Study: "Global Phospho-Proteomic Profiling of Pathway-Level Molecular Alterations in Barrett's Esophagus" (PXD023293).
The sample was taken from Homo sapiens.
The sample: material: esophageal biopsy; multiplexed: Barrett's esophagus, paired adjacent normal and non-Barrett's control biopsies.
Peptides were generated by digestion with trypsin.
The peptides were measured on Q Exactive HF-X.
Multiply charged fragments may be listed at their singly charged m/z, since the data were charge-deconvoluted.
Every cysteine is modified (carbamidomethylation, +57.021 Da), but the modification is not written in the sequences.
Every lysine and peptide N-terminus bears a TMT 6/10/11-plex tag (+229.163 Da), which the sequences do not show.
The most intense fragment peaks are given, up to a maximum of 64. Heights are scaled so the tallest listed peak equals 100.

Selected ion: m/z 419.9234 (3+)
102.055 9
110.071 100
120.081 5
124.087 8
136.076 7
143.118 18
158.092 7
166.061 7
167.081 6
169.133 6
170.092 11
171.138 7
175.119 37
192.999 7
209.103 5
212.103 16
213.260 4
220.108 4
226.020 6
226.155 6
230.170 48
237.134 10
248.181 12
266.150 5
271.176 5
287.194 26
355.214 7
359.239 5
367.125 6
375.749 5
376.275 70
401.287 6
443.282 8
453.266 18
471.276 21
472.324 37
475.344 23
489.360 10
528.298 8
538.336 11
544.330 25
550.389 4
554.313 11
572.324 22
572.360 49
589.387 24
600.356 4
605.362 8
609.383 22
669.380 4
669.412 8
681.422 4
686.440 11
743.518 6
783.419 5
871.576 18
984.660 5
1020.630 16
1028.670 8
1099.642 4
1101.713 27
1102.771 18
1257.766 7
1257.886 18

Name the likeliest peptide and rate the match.
GPSTPNVK
Assignment confidence: firm

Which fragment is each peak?
230.170 (whole tag) | 287.194 (b1) | 376.275 (y1) | 443.282 (a3) | 453.266 (b3-18) | 471.276 (b3) | 475.344 (y2) | 544.330 (a4) | 554.313 (b4-18) | 572.324 (b4) | 572.360 (y3-17) | 589.387 (y3) | 669.380 (b5) | 669.412 (y4-17) | 686.440 (y4) | 783.419 (b6)

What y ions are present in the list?
y1, y2, y3 and y4.